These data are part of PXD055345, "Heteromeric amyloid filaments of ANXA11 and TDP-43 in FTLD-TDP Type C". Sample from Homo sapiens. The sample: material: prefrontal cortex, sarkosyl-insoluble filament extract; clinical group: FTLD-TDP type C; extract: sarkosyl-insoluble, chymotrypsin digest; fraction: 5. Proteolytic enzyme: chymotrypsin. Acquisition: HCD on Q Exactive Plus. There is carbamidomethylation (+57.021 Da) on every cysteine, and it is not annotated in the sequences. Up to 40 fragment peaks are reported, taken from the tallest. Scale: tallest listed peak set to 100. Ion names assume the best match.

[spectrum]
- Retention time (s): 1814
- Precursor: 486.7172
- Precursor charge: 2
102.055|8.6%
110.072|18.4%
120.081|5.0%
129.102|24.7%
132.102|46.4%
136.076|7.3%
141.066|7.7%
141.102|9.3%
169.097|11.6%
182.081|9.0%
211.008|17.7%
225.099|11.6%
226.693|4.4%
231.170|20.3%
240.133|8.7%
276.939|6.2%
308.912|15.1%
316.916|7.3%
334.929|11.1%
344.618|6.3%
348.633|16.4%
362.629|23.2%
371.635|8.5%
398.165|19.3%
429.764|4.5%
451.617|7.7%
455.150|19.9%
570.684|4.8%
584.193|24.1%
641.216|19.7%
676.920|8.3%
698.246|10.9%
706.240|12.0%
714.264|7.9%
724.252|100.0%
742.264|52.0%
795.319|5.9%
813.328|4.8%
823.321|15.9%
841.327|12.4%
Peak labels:
y1 +L: 132.102
y2 +V: 231.170
b2 +HS: 225.099
b4 +DD: 455.150
b5 +E: 584.193
b6 +G: 641.216
b7 +T: 742.264
b7(2+): 371.635
b8 +V: 841.327
b7-H2O: 724.252
b7-H2O(2+): 362.629
b8-H2O: 823.321
a7: 714.264
imm(E): 102.055
imm(H): 110.072
Peptide candidates:
1) HSDDEGTVL (secure, 99%)
Modifications: none; Monoisotopic mass: 971.4196 Da; Mass error: +0.2 ppm; Share of listed intensity explained: 61%; Backbone bonds with an ion: 6 of 8; Taxon: Homo sapiens; Stretches of unproven order: H1-S2